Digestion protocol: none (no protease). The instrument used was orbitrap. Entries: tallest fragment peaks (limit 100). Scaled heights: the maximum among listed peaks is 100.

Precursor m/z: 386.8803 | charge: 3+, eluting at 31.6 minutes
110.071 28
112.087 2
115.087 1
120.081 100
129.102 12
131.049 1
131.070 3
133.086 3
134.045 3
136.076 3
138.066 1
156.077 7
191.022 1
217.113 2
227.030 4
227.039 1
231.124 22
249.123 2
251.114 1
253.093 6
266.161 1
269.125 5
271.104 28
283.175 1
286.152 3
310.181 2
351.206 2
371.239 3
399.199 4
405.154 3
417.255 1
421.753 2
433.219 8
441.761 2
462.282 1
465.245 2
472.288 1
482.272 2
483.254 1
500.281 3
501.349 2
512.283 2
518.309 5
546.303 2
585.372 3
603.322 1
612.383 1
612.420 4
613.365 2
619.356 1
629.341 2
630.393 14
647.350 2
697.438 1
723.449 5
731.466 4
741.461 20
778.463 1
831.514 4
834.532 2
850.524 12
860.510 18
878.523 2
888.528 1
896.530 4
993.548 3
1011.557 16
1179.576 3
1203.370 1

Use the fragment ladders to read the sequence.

Charge 3+ and m/z 386.8803 put the neutral mass of the precursor at 1157.619 Da.

y ions: C-terminus first, starting mass water plus a proton (19.018):
y1 134.045: +115.027 = D
y2 271.104: +137.059 = H
y3 399.199: +128.095 = K
y4 512.283: +113.084 = L/I
y ion 1011.557: +499.274 = residues not identified by this step
From the end of the y ladder to the whole peptide (MH+): 147.07 = F

b series, N-terminal end first, starting from the mass of a proton (1.007):
b ion 433.219: +432.212 = residues not identified by this step
b ion 546.303: +113.084 = L/I
b ion 647.350: +101.047 = T
b ion 888.528: +241.178 = possibly K + L/I
Remainder from the last b ion to MH+ minus water: 252.09 = possibly D + H

b 433.219 plus y 1011.557 differs from the neutral mass plus two protons by 285.14 = possibly E + R, or V + W

These singly charged ions give only part of the sequence: F(285.14 Da)LTLKHD. L = Leu or Ile.

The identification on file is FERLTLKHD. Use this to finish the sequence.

- ER: calculated 285.144, observed 285.14
The whole peptide comes to 1157.619 Da, against 1157.619 measured.

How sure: firm
Identified fragments: 134.045 = y1, 271.104 = y2, 399.199 = y3, 512.283 = y4, 441.761 = y7++, 1011.557 = y8, 433.219 = b3, 217.113 = b3++, 546.303 = b4, 647.350 = b5, 888.528 = b7, 253.093 = y2-H2O, 993.548 = y8-H2O, 629.341 = b5-H2O, 249.123 = a2, 518.309 = a4, 619.356 = a5, 266.161 = internal KH, 286.152 = internal ER, 371.239 = internal RLT, 500.281 = internal ERLT, 110.071 = immonium H, 112.087 = immonium R-NH3, 120.081 = immonium F